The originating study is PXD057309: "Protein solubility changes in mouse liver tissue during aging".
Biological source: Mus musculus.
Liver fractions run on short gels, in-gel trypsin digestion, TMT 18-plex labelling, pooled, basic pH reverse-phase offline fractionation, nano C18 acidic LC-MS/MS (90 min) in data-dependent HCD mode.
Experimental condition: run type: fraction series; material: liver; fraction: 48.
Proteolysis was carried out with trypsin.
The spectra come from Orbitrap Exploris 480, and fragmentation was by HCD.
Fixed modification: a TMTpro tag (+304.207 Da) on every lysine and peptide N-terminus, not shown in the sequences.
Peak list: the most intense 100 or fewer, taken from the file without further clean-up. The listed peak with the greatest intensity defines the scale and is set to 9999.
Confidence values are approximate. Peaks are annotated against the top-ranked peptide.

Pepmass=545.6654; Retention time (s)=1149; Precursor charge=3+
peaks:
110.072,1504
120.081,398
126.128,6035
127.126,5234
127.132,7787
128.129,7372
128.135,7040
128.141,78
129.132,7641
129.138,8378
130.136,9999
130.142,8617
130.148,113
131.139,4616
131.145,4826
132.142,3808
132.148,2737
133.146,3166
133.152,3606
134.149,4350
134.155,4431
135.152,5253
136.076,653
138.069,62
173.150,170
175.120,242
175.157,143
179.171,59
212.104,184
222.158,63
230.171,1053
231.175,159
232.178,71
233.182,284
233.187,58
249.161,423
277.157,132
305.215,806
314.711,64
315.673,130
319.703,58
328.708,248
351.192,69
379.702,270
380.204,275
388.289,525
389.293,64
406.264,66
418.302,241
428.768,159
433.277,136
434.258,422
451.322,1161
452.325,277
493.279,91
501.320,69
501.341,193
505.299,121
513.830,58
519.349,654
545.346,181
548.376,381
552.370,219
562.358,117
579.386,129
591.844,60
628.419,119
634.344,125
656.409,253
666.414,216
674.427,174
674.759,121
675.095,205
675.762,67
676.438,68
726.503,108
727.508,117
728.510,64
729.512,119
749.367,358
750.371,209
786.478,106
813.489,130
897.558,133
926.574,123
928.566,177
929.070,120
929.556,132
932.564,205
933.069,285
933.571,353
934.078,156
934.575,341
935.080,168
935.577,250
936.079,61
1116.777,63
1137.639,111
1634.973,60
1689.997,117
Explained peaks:
130.136	tag reporter
130.142	tag reporter
129.138	tag reporter
127.132	tag reporter
129.132	tag reporter
128.129	tag reporter
128.135	tag reporter
126.128	tag reporter
135.152	tag reporter
127.126	tag reporter
131.145	tag reporter
131.139	tag reporter
134.155	tag reporter
134.149	tag reporter
132.142	tag reporter
133.152	tag reporter
133.146	tag reporter
132.148	tag reporter
110.072	imm(H)
451.322	y1
305.215	intact tag
519.349	b2
452.325	y1 iso1
656.409	b3
328.708	b3++
418.302	b1
501.341	b2-H2O
428.768	b5++
579.386	y2
628.419	a3
562.358	y2-NH3
130.148	tag reporter
128.141	tag reporter
319.703	b3-H2O++
Matches:
1. ITHISAEQK 0.99
Precursor error: +5.8 ppm
Intensity explained: 90%
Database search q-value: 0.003
Order not fixed by the main ion series: I4-S5, A6-E7